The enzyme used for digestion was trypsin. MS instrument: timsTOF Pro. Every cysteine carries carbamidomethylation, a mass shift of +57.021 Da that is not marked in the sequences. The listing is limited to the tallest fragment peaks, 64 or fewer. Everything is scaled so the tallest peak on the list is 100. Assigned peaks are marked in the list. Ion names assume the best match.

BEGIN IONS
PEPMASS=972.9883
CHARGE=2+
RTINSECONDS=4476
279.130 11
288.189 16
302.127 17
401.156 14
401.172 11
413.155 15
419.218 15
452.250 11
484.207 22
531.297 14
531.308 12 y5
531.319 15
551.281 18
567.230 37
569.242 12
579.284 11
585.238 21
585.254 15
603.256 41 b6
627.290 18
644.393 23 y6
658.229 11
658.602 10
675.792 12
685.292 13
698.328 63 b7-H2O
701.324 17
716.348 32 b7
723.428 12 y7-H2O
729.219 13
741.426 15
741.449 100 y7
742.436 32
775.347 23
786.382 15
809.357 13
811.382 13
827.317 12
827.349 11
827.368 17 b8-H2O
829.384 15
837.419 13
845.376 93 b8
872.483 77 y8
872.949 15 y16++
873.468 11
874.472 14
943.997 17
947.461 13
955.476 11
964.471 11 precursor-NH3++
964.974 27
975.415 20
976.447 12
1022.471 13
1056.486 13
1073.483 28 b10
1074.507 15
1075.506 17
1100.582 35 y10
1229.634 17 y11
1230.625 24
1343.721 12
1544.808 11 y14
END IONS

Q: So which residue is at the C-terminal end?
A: K (lysine).

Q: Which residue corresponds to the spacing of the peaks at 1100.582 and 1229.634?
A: Measured gap 129.052 versus residue mass 129.043: a match to glutamate (E).

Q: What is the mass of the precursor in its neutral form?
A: With 1.00728 as the proton mass, (m/z − 1.00728) × 2 = 1943.962 Da.

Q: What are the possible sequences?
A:
1. AEAETTLEEVMPILEAAK - firm

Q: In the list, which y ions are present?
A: y5, y6, y7, y8, y10, y11, y14 and y16.